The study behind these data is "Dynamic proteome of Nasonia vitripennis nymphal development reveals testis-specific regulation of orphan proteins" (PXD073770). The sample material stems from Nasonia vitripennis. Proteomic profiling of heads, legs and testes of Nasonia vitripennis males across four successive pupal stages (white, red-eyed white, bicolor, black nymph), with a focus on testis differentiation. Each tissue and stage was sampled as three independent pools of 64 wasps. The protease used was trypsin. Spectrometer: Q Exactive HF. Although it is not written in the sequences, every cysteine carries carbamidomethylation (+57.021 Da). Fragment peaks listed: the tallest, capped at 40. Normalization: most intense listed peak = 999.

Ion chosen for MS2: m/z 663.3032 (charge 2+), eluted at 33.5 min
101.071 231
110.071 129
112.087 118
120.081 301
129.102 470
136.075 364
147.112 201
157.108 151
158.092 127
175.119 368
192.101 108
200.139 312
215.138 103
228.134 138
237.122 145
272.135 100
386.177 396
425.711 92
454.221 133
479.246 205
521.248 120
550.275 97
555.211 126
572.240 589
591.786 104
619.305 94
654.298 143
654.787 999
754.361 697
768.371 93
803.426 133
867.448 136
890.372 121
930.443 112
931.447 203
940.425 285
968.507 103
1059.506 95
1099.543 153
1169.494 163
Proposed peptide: RNDADFGNFGGR
Estimated probability: 0.99
Runners-up: none found
Elemental formula: C55H80N20O19
Calculated mass: 1324.5909 Da
Error: +0.7 ppm
Backbone bonds with an ion: 6 of 11
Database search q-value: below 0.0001
Marked peaks:
mz,ion
175.12,y1
550.28,y5
754.36,y7
940.43,y9
1169.49,y11
386.18,b3
572.24,b5
890.37,b8
157.11,y1-H2O
158.09,y1-NH3
272.14,y3-NH3
555.21,b5-NH3
654.30,p-H2O(2+)
654.79,p-NH3(2+)
112.09,immonium R-NH3
120.08,immonium F